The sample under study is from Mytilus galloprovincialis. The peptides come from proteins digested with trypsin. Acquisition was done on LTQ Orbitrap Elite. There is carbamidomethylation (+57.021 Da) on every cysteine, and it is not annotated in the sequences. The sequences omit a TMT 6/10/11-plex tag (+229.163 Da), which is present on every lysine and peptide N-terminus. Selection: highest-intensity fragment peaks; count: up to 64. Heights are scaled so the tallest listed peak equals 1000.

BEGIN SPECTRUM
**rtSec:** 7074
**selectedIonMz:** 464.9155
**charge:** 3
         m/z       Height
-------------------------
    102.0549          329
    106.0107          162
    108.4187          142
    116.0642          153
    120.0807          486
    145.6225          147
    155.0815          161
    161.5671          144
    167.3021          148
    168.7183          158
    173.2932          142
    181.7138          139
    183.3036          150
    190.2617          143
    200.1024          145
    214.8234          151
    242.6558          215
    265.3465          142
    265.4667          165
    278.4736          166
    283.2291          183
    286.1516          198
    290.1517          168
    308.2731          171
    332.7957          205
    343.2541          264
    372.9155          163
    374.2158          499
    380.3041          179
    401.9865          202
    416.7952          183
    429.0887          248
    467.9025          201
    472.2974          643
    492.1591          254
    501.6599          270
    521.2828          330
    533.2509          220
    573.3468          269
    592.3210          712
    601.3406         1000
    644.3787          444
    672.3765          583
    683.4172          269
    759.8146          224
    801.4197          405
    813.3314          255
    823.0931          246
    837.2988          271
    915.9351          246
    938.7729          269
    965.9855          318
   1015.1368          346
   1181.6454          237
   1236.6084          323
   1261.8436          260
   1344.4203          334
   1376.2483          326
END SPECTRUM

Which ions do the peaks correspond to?
- b3, 601.3406
- y5, 592.3210
- b2, 472.2974
- b4, 672.3765
- y3, 374.2158
- imm. F, 120.0807
- a4, 644.3787
- b5, 801.4197
- y4, 521.2828
- imm. E, 102.0549
- a3, 573.3468
- b1, 343.2541
- y2-NH3, 286.1516
- int(AFA), 290.1517

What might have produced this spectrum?
1) LEEAEAFAQR, probability 99%